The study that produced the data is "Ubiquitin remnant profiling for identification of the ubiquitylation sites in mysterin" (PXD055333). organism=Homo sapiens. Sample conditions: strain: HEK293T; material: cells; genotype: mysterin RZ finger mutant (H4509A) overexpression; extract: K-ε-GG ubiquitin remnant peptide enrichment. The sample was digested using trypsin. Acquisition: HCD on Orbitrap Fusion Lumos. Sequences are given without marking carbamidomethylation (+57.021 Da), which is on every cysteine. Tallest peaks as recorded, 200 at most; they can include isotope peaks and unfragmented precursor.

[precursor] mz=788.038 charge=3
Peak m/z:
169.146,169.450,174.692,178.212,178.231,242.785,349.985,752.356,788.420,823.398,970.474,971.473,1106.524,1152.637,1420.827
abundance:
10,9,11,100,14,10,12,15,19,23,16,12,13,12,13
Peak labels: 752.356 [y7+], 823.398 [y8+ +A], 970.474 [y9+ +F], 971.473 [y9+ isotope]
First choice: TTGASFEK[GG]AQQEFATGVM[Oxidation]SNK
Reliability: 60%
Measured neutral mass: 2361.092 Da